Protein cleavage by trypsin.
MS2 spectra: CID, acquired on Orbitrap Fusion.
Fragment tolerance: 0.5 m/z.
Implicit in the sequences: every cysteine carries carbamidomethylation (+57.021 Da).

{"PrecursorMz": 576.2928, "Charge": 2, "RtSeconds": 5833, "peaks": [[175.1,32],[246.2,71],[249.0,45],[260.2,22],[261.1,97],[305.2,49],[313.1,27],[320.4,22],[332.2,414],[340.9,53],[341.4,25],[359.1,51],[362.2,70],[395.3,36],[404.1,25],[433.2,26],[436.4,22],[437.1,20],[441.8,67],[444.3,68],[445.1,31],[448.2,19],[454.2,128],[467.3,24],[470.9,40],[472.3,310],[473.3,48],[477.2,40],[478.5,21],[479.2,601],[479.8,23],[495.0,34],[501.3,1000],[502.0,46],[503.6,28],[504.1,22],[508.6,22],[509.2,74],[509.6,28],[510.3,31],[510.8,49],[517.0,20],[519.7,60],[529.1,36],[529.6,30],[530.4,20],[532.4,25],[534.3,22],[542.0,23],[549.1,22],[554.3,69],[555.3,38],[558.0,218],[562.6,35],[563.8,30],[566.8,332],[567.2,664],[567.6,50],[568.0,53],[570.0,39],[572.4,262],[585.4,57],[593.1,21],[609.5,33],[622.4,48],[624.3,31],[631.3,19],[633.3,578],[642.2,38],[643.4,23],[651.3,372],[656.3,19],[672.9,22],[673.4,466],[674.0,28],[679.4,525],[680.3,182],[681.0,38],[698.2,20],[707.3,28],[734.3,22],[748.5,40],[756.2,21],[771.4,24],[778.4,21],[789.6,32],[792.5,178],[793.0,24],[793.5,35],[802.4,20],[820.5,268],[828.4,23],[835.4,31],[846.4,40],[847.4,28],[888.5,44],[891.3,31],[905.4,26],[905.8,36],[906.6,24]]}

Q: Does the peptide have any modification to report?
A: Yep: acetylation on the N-terminus.

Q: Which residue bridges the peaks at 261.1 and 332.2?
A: Observed 71.1, residue mass 71.0, matched to alanine (A).

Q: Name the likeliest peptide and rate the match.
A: (+42.01)-AFAFTAPSAAR
Confidence: almost certain

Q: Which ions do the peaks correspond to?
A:
175.1  y1
246.2  y2
501.3  y5
572.4  y6
673.4  y7
820.5  y8
261.1  b2
332.2  b3
479.2  b4
651.3  b6
748.5  b7
835.4  b8
554.3  y6-H2O
656.3  y7-NH3
802.4  y8-H2O
633.3  b6-H2O
888.5  b9-H2O
567.2  p-H2O(2+)